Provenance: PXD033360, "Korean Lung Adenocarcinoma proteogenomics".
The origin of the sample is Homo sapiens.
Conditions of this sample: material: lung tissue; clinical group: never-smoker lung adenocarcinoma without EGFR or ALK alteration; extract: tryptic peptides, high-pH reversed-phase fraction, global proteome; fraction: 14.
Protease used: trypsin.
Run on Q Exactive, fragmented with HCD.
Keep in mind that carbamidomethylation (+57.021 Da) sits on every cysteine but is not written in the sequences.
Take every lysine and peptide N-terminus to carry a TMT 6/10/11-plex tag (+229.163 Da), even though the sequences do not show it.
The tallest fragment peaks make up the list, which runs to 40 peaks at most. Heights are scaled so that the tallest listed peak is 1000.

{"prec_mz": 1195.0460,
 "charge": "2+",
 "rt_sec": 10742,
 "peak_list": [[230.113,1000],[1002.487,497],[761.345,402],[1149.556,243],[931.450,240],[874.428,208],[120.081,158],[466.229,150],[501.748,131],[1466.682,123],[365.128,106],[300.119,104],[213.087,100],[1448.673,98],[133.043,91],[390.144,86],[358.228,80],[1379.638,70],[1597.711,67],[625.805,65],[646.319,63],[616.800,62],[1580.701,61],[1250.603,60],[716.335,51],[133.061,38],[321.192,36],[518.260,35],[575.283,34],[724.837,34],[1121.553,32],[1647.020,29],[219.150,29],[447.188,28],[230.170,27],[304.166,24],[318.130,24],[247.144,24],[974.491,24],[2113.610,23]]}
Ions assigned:
m/z 133.061: y1 +N
m/z 230.113: y2 +P
m/z 390.144: y3 +C
m/z 358.228: b1 +Q
m/z 518.260: b2 +C
m/z 646.319: b3 +Q
m/z 761.345: b4 +D
m/z 874.428: b5 +L
m/z 931.450: b6 +G
m/z 1002.487: b7 +A
m/z 1149.556: b8 +F
m/z 1250.603: b9 +T
m/z 1379.638: b10 +E
m/z 1466.682: b11 +S
m/z 1597.711: b12 +M
m/z 213.087: y2-NH3
m/z 1448.673: b11-H2O
m/z 1580.701: b12-NH3
m/z 974.491: a7
m/z 1121.553: a8
m/z 219.150: internal VF-CO
m/z 247.144: internal VF
m/z 300.119: internal TES-H2O
m/z 304.166: internal VFG
m/z 318.130: internal TES
m/z 365.128: internal FGC
m/z 447.188: internal ESMV
m/z 120.081: imm F
m/z 133.043: imm C(cam)
m/z 230.170: intact tag
Possible identities:
#1 QCQDLGAFTESMVVFGCPN [99%]
Modifications: only the fixed ones
Intensity explained: 87%
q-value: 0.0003
Source protein: Complement C3 (C3, P01024)
Measured neutral mass: 2388.077 Da